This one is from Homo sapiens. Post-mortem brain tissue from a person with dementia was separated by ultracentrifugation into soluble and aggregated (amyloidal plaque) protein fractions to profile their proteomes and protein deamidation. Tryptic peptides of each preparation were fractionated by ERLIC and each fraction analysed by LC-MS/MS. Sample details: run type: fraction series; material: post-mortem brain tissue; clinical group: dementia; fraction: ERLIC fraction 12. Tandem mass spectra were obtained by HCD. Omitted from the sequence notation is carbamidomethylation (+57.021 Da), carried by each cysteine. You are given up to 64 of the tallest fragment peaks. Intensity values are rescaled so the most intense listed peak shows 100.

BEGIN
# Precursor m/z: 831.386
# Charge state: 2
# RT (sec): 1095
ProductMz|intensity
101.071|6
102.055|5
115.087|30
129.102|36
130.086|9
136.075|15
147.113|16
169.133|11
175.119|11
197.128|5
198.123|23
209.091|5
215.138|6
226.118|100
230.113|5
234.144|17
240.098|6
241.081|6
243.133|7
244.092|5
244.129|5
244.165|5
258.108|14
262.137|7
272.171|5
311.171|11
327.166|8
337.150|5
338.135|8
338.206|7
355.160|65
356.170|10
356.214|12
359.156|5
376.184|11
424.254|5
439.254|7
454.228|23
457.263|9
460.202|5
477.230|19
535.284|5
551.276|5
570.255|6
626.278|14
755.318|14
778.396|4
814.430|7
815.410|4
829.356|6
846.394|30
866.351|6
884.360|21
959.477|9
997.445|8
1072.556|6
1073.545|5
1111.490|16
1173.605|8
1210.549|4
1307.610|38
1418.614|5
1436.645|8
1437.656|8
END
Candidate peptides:
1. PQEPVNIEEGDGYSK	near certain
Mods: none | Monoisotopic mass: 1660.7580 Da | Matched intensity: 68% | Organism: Homo sapiens | Measured neutral mass: 1660.757 Da
Assigned peaks:
* 101.071 = immonium Q
* 102.055 = immonium E
* 129.102 = y1-H2O
* 130.086 = y1-NH3
* 136.075 = immonium Y
* 147.113 = y1
* 169.133 = PV-CO internal
* 197.128 = PV internal
* 198.123 = a2
* 209.091 = b2-NH3
* 215.138 = IE-CO internal
* 226.118 = b2
* 230.113 = QE-CO internal
* 234.144 = y2
* 240.098 = QE-H2O internal
* 243.133 = IE internal
* 258.108 = QE internal
* 311.171 = PVN internal
* 327.166 = a3
* 337.150 = b3-H2O
* 338.135 = b3-NH3
* 355.160 = b3
* 424.254 = PVNI internal
* 454.228 = y4
* 551.276 = b5
* 626.278 = y6
* 755.318 = y7
* 866.351 = y8-H2O
* 884.360 = y8
* 997.445 = y9
* 1111.490 = y10
* 1210.549 = y11
* 1307.610 = y12
* 1436.645 = y13
* 1437.656 = y13 isotope